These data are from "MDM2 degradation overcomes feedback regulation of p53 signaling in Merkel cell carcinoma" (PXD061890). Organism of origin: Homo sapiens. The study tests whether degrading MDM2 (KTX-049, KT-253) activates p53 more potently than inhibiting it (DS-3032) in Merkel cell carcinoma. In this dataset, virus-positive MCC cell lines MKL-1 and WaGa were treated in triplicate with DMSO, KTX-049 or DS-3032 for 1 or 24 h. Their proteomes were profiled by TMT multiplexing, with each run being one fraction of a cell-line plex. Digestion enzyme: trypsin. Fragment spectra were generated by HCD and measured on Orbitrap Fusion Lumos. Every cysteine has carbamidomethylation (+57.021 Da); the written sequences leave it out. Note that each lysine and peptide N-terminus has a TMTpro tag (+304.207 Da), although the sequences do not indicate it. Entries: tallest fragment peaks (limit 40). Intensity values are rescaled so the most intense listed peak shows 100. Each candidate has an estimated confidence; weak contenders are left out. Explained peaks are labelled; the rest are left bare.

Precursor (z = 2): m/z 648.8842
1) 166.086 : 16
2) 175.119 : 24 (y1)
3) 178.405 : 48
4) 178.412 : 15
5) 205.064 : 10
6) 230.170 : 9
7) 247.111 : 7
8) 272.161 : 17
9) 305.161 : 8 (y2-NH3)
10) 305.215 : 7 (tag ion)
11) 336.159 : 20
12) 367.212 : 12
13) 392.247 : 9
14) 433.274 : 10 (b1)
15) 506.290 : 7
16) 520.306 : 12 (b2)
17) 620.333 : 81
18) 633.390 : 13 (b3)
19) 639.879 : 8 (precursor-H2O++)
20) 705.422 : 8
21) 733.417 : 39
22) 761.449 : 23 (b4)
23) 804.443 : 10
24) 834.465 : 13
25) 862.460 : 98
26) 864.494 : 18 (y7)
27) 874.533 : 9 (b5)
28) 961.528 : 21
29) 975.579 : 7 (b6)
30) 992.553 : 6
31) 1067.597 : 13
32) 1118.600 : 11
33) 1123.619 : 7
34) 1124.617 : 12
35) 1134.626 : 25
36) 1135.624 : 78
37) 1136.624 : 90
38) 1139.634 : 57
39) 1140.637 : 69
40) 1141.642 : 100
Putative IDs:
#1 QSLQLTFR, probability 0.90
Molecular formula: C52[13C]7H98N14[15N]2O16; Calculated monoisotopic mass: 1295.7522 Da; Bonds covered: 7 of 7; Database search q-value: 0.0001; Organism: Homo sapiens; Precursor neutral mass: 1295.754 Da; Order not shown by the fragments: none